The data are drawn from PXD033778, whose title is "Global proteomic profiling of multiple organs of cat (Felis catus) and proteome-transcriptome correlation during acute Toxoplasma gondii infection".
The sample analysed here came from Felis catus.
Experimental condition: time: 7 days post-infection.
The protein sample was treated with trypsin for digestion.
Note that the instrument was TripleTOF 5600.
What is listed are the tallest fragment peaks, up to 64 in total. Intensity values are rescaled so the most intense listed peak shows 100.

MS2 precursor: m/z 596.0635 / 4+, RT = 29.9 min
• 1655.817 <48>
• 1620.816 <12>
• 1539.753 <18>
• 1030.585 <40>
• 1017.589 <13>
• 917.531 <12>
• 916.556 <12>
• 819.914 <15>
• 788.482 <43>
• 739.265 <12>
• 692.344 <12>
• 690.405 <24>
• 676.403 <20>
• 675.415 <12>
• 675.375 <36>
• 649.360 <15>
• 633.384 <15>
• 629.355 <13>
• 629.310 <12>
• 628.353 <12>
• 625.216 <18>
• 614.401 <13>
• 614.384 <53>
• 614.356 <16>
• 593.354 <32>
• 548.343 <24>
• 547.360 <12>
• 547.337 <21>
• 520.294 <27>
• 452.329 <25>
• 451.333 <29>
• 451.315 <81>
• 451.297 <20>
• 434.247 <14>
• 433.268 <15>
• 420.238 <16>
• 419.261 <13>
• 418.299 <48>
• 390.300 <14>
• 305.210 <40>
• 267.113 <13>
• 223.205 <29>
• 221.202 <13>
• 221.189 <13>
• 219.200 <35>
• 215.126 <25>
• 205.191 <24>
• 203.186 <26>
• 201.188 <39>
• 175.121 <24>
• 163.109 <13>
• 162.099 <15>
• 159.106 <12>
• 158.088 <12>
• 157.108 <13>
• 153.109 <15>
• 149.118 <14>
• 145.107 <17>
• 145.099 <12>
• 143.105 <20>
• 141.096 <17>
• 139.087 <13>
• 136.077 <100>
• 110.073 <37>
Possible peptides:
* [iTRAQ8plex]-IEQLQNHENEDIYK[iTRAQ8plex] | 99%
Mods: an iTRAQ 8-plex tag on the N-terminus and an iTRAQ 8-plex tag on K14 | Mass error: -9.9 ppm | Explained intensity: 34% | Bonds covered: 8 of 13 | From protein: Importin subunit alpha (KPNA4, A0ABI7WUW3) | Residues: 474-487 | Taxon: Felis catus | Observed mass: 2380.225 Da
Annotated peaks:
• 1655.817 <48> unassigned
• 1620.816 <12> unassigned
• 1539.753 <18> b10
• 1030.585 <40> b6
• 1017.589 <13> unassigned
• 917.531 <12> unassigned
• 916.556 <12> b5
• 819.914 <15> unassigned
• 788.482 <43> b4
• 739.265 <12> unassigned
• 692.344 <12> unassigned
• 690.405 <24> unassigned
• 676.403 <20> unassigned
• 675.415 <12> unassigned
• 675.375 <36> unassigned
• 649.360 <15> unassigned
• 633.384 <15> unassigned
• 629.355 <13> unassigned
• 629.310 <12> unassigned
• 628.353 <12> unassigned
• 625.216 <18> unassigned
• 614.401 <13> unassigned
• 614.384 <53> y2
• 614.356 <16> unassigned
• 593.354 <32> unassigned
• 548.343 <24> unassigned
• 547.360 <12> unassigned
• 547.337 <21> b2
• 520.294 <27> unassigned
• 452.329 <25> unassigned
• 451.333 <29> unassigned
• 451.315 <81> y1
• 451.297 <20> unassigned
• 434.247 <14> unassigned
• 433.268 <15> unassigned
• 420.238 <16> unassigned
• 419.261 <13> unassigned
• 418.299 <48> b1
• 390.300 <14> a1
• 305.210 <40> cleaved tag
• 267.113 <13> unassigned
• 223.205 <29> unassigned
• 221.202 <13> unassigned
• 221.189 <13> unassigned
• 219.200 <35> unassigned
• 215.126 <25> unassigned
• 205.191 <24> unassigned
• 203.186 <26> unassigned
• 201.188 <39> unassigned
• 175.121 <24> unassigned
• 163.109 <13> unassigned
• 162.099 <15> unassigned
• 159.106 <12> unassigned
• 158.088 <12> unassigned
• 157.108 <13> unassigned
• 153.109 <15> unassigned
• 149.118 <14> unassigned
• 145.107 <17> unassigned
• 145.099 <12> unassigned
• 143.105 <20> unassigned
• 141.096 <17> unassigned
• 139.087 <13> unassigned
• 136.077 <100> Imm-Y
• 110.073 <37> Imm-H